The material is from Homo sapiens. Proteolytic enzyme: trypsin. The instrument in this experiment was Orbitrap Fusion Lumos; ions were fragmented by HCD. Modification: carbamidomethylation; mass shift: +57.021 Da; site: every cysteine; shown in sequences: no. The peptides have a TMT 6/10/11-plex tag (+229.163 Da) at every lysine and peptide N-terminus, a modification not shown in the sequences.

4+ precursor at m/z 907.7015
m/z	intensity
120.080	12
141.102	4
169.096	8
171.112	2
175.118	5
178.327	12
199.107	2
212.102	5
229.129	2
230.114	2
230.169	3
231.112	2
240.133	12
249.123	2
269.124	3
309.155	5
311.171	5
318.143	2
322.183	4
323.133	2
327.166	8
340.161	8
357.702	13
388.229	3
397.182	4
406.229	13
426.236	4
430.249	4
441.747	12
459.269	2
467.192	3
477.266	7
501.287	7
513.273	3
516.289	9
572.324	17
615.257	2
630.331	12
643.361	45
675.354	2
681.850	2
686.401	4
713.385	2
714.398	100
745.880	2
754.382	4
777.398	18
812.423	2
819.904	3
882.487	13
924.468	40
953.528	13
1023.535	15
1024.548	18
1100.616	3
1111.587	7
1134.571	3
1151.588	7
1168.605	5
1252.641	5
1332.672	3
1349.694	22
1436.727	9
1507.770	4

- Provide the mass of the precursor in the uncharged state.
  3626.777 Da, which is the difference m/z − 1.00728 multiplied by 4.

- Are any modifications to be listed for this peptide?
  No, none to report.

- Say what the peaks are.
  y1 +R at 175.118 | y3 +NV at 388.229 | y4 +A at 459.269 | y5 +G at 516.289 | y6 +N at 630.331 | y7 +F at 777.398 | y8 +F at 924.468 | y9 +V at 1023.535 | y10 +Q at 1151.588 | y11 +T at 1252.641 | y12 +P at 1349.694 | y12 2+ at 675.354 | y13 +S at 1436.727 | y14 2+ +A at 754.382 | b2 +AE at 430.249 | b3 +A at 501.287 | b4 +A at 572.324 | b5 +A at 643.361 | b6 +A at 714.398 | b8 +PA at 882.487 | b9 +A at 953.528 | b11 +AS at 1111.587 | b12 +G at 1168.605 | b15 +PNQ at 1507.770 | y10-NH3 at 1134.571 | y12-NH3 at 1332.672 | a6 at 686.401 | AP-CO internal at 141.102 | AP internal at 169.096 | PT-CO internal at 171.112 | PT internal at 199.107 | PN internal at 212.102 | TQ internal at 230.114 | FT-H2O internal at 231.112 | AAP internal at 240.133 | FT internal at 249.123 | GPN internal at 269.124 | PTQ-H2O internal at 309.155 | AAAP internal at 311.171 | PTQ internal at 327.166 | PNQ internal at 340.161 | GPNQ internal at 397.182 | PTQV internal at 426.236 | MSFT internal at 467.192 | immonium F at 120.080 | intact tag at 230.169

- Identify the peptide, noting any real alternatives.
  AEAAAAPAAASGPNQMSFTFASPTQVFFNGANVR
Estimated probability: 99%
Next best: -